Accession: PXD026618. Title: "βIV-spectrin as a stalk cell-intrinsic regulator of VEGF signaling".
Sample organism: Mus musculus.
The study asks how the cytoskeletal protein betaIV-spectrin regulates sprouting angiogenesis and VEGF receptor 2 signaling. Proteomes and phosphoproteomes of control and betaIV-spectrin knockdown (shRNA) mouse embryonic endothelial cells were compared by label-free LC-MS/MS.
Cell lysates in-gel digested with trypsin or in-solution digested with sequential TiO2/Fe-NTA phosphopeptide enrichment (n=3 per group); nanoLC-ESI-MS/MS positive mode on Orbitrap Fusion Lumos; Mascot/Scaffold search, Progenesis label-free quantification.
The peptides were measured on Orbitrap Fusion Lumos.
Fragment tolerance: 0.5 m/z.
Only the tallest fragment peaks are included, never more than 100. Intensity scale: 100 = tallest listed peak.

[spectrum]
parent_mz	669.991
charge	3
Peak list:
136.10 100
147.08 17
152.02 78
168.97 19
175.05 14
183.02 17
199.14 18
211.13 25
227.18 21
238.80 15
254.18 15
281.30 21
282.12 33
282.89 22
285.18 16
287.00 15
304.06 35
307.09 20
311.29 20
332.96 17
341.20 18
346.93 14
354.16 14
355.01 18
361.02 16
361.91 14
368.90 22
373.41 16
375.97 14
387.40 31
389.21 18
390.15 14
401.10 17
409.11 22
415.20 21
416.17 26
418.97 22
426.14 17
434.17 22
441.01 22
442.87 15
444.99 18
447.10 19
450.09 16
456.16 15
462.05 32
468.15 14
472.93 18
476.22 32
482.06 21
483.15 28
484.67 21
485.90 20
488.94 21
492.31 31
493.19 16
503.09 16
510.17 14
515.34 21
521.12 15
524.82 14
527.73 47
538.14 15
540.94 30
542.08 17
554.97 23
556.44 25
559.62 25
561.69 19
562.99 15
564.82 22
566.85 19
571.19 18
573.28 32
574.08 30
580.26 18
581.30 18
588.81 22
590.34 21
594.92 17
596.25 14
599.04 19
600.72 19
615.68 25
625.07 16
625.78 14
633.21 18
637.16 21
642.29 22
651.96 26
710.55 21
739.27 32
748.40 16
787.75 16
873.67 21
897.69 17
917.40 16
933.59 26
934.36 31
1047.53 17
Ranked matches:
  GTYFPAILNPPPS[Phospho]PATER: 95%
Formula: C89H135N22O29P | Theoretical neutral mass: 2006.9503 Da | Cleavages seen: 5 of 17 | Protein match: Low-density lipoprotein receptor-related protein 6 (Lrp6, O88572) | Protein positions: 1478-1495 | Species: Mus musculus
Peak identities: 136.10 is imm. Y, 175.05 is y1, 304.06 is y2, 476.22 is y4, 573.28 is y5, 642.29 is y6-H3PO4, 739.27 is y7-H3PO4, 917.40 is b17 2+ or y8-NH3, 934.36 is y8